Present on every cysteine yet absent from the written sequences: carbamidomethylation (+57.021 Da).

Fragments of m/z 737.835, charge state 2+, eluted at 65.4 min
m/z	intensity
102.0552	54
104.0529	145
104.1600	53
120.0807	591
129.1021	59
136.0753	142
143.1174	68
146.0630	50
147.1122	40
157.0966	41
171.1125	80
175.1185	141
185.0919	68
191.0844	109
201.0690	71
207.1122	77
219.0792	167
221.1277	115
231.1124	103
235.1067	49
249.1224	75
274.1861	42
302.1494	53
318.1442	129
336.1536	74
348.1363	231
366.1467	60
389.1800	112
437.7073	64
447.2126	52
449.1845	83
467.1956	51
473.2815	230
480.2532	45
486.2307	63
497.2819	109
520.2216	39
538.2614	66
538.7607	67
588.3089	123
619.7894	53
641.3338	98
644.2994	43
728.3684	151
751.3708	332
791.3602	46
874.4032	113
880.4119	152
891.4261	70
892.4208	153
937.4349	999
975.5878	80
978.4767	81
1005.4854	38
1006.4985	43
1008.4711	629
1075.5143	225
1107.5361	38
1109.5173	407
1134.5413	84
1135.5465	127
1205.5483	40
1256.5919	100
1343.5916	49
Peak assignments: 175.1185 [y1 +R], 274.1861 [y2 +V], 473.2815 [y4 +AQ], 588.3089 [y5 +D], 751.3708 [y6 +Y], 880.4119 [y7 +E], 937.4349 [y8 +G], 1008.4711 [y9 +A], 1109.5173 [y10 +T], 1256.5919 [y11 +F], 219.0792 [b2 +MS], 366.1467 [b3 +F], 467.1956 [b4 +T], 619.7894 [y11-H2O^2], 201.0690 [b2-H2O], 348.1363 [b3-H2O], 449.1845 [b4-H2O], 520.2216 [b5-H2O], 191.0844 [a2], 207.1122 [int SF-CO], 221.1277 [int FT-CO], 231.1124 [int FT-H2O], 235.1067 [int SF], 249.1224 [int FT], 318.1442 [int SFT-H2O], 336.1536 [int SFT], 102.0552 [immonium E], 104.0529 [immonium M], 120.0807 [immonium F], 136.0753 [immonium Y]
Sequences that fit: {"MSFTAGEYDAQVR": "confident"}
Modifications: none; Monoisotopic mass: 1473.6558 Da; Share of listed intensity explained: 68%; Bond coverage: 10 of 12; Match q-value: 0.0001; Source protein: Uncharacterized protein (AXG93_1333s1080, A0A176WRK7); Residues: 162-174; Protein's organism: Marchantia polymorpha; Residues whose order the peaks leave open: M1-S2, A10-Q11
Another precursor seems to contribute: RVDDGTFTIEPSYSGSPPQR (3+), giving 486.2307 [b4], 497.2819 [y4], 641.3338 [y6], 644.2994 [b6], 728.3684 [y7], 791.3602 [b7], 891.4261 [y8], 1075.5143 [y10], 1134.5413 [b10]

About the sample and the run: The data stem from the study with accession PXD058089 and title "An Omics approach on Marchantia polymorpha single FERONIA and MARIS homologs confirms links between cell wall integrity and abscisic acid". The sample was taken from Marchantia polymorpha. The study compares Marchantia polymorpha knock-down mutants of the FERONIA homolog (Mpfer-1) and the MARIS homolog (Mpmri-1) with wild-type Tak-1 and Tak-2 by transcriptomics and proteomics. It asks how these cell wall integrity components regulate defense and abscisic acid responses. Protease used: trypsin. Run on Q Exactive Plus, fragmented with HCD.